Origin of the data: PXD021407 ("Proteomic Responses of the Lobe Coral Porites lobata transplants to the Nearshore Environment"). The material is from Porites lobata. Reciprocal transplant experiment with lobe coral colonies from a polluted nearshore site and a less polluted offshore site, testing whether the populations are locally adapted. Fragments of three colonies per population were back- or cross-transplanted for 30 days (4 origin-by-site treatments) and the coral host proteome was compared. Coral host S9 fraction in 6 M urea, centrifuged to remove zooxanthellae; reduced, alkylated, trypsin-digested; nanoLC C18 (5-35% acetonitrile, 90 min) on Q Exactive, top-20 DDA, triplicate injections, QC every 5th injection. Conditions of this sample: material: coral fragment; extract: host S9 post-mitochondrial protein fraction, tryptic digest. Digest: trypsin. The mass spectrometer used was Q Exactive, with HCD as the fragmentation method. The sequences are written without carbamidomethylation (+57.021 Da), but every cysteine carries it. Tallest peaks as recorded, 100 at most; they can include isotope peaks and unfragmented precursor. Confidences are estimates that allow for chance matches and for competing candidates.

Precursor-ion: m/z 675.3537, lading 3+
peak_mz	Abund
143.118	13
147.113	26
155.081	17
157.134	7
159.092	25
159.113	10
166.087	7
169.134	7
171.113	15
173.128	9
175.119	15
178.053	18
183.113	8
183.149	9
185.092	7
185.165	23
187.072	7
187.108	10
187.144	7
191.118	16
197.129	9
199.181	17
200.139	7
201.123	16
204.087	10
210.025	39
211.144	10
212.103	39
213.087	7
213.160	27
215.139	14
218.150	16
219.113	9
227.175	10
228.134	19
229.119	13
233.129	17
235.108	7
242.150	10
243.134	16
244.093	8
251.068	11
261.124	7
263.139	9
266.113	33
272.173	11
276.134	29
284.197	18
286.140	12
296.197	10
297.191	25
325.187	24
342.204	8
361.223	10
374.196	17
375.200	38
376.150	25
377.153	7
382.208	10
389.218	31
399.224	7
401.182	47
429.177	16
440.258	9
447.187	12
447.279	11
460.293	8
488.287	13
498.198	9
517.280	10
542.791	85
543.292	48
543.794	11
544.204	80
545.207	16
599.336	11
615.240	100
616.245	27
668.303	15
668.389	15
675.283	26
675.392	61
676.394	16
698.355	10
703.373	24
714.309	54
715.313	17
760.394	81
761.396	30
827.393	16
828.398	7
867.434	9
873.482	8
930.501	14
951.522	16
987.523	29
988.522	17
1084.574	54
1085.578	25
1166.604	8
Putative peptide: (-17.03)-QGPYDAVILPGGLGGSNNLAK
Confidence: confident, 99%
Not ruled out: none
Elemental formula: C90H142N24O29
Intensity explained: 55%
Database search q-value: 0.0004
Fragment ions:
y1: 147.113
y2-H2O: 200.139
y2-NH3: 201.123
internal PGG: 212.103
y2: 218.150
internal GGL: 228.134
b3: 266.113
internal AVI: 284.197
internal DAV: 286.140
internal LPGG: 325.187
internal PYD: 376.150
internal PYD isotope: 377.153
internal PGGLG: 382.208
internal DAVI: 399.224
a4: 401.182
b4: 429.177
internal PYDA: 447.187
y12²⁺: 542.791
y12²⁺ isotope: 543.292
y12²⁺ 2nd isotope: 543.794
b5: 544.204
b5 isotope: 545.207
y13²⁺: 599.336
b6: 615.240
b6 isotope: 616.245
y7: 703.373
b7: 714.309
b7 isotope: 715.313
y8: 760.394
y8 isotope: 761.396
b8: 827.393
b8 isotope: 828.398
y9: 873.482
y10: 930.501
y11: 987.523
y11 isotope: 988.522
y12: 1084.574
y12 isotope: 1085.578